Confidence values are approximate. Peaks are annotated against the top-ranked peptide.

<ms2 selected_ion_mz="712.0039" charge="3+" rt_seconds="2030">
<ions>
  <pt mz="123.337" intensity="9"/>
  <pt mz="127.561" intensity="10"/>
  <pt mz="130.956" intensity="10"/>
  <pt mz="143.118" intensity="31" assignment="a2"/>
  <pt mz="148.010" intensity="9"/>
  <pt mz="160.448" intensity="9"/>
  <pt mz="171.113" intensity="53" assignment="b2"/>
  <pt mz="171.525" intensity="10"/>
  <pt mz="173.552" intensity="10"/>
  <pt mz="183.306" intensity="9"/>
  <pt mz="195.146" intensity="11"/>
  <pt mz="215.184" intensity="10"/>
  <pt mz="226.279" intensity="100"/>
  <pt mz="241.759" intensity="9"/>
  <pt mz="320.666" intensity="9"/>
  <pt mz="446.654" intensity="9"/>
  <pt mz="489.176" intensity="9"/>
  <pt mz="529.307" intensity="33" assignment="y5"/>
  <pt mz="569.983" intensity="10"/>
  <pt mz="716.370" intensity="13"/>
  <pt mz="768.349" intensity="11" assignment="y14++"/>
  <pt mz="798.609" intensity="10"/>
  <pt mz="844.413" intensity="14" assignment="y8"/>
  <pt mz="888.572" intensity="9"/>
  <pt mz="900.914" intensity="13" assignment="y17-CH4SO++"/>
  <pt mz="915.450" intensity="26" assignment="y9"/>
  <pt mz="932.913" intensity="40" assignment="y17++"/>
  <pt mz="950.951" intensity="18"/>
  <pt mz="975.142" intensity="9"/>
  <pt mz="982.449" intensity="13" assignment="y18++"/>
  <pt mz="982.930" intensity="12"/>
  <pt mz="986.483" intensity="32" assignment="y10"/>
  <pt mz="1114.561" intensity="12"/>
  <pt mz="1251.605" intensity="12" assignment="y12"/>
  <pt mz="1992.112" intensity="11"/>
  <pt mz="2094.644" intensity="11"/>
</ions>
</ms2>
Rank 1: VAVAEEHM(ox)HQAAEADSGLPR (prob. 90%)
Modifications: oxidation on M8
Calculated monoisotopic mass: 2132.9909 Da
Precursor mass error: -0.5 ppm
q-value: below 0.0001
Source protein: SAP domain-containing protein (CHLRE_15g635650v5, A0A0M5MUP5)
Taxon: Chlamydomonas reinhardtii
Measured neutral mass: 2132.990 Da
Order not fixed by the main ion series: V1-A2, A4-E6, H7-M8, H9-Q10, E13-D15, S16-R20

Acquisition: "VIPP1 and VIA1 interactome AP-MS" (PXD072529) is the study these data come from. The study's record names Synechocystis sp. PCC 6803 and Chlamydomonas reinhardtii. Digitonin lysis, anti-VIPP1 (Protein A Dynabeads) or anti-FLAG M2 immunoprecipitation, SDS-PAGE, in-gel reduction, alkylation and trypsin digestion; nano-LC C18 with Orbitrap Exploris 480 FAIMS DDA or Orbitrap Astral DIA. Peptides were generated by digestion with trypsin. Which fragmentation method? HCD.